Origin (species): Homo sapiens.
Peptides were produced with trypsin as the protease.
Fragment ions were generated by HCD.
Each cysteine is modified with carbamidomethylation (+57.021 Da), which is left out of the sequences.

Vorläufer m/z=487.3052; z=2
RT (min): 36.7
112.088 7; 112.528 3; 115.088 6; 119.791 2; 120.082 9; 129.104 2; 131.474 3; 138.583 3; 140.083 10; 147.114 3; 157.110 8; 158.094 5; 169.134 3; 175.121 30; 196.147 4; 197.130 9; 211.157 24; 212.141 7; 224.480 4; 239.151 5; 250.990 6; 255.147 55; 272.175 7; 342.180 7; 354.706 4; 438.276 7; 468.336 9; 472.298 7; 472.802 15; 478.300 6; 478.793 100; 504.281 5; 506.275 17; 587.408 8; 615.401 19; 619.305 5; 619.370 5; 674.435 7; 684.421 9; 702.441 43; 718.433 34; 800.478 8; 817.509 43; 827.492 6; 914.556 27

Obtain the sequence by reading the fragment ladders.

The precursor's neutral mass is 972.596 Da, given m/z 487.3052 and charge 2+.

In the y series, reading runs from the C-terminus and begins at water plus a proton (19.018):
y1 175.121: +156.103 = R
y2 272.175: +97.054 = P
y4 506.275: +234.100 = maybe A + Y, or F + S, or H + P; order not shown
y5 619.370: +113.095 = L/I
y6 718.433: +99.063 = V
y7 817.509: +99.076 = V
Gap from the last y ion to MH+: 156.09 = R

b ions read from the N-terminal end; the starting point is a proton (1.007):
b ion 468.336: +467.329 = a gap (residues unknown)
b ion 615.401: +147.065 = F
b ion 702.441: +87.040 = S
The last b ion falls 253.15 short of MH+ minus water, which corresponds to maybe P + R; order not shown

Answer: the peptide is RVVLFSPR, with calculated mass 972.587 Da. Caveat: nothing in these steps tells L from I.

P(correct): 99%
Fragment annotation: 112.088 (imm R-NH3), 120.082 (imm F), 157.110 (y1-H2O), 158.094 (y1-NH3), 175.121 (y1), 239.151 (b2-NH3), 255.147 (y2-NH3), 272.175 (y2), 342.180 (y3-NH3), 468.336 (b4), 478.300 (precursor-H2O(2+)), 478.793 (precursor-NH3(2+)), 506.275 (y4), 587.408 (a5), 615.401 (b5), 619.370 (y5), 684.421 (b6-H2O), 702.441 (b6), 718.433 (y6), 800.478 (y7-NH3), 817.509 (y7)